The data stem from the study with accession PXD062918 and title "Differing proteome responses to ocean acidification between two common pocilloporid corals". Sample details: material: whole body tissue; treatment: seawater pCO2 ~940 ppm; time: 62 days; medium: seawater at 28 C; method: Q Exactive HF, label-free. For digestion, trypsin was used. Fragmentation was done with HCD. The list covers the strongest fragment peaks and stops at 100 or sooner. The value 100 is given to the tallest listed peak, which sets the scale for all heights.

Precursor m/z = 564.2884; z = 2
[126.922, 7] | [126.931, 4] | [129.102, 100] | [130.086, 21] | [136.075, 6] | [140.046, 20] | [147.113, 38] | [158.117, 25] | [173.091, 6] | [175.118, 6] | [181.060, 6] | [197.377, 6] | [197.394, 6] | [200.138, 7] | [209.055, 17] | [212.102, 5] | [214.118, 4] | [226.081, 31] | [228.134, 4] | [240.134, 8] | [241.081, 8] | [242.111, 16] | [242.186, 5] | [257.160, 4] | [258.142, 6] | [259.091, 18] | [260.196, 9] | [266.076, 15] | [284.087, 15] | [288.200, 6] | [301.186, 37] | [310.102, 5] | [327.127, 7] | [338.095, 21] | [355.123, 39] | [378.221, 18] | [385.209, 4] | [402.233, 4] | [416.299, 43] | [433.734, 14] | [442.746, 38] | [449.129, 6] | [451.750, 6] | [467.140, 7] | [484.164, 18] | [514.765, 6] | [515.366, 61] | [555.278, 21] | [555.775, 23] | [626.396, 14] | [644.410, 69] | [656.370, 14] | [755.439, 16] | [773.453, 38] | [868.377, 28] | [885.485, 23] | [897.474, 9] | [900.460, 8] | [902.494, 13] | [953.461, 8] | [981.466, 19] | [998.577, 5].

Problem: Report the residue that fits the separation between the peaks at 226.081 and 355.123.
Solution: A residue mass of 129.043, that of glutamate (E), matches the observed gap of 129.042.

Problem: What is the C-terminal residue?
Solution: The residue is lysine (K).

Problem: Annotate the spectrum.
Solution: 147.11 [y1+], 260.20 [y2+], 416.30 [y3+], 515.37 [y4+], 644.41 [y5+], 773.45 [y6+], 902.49 [y7+], 451.75 [y7++], 226.08 [b2+], 355.12 [b3+], 484.16 [b4+], 868.38 [b7+], 981.47 [b8+], 129.10 [y1-H2O+], 130.09 [y1-NH3+], 242.19 [y2-H2O+], 626.40 [y5-H2O+], 755.44 [y6-H2O+], 378.22 [y6-H2O++], 442.75 [y7-H2O++], 209.06 [b2-NH3+], 338.10 [b3-NH3+], 467.14 [b4-NH3+], 327.13 [a3+], 953.46 [a8+], 555.28 [precursor-H2O++], 555.78 [precursor-NH3++], 241.08 [internal EE-H2O], 259.09 [internal EE]

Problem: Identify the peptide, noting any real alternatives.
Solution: [-17.0265]-QNEEEVRLK (99%)

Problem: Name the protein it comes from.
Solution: Myosin heavy chain, striated muscle (AWC38_SpisGene5058, A0A2B4SM05), residues 1305 to 1313.

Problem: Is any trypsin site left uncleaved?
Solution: 1 found, after R7.

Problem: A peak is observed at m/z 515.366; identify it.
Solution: The ion y4+ gives the peak at m/z 515.366; it corresponds to the last 4 residues (VRLK), charge 1+.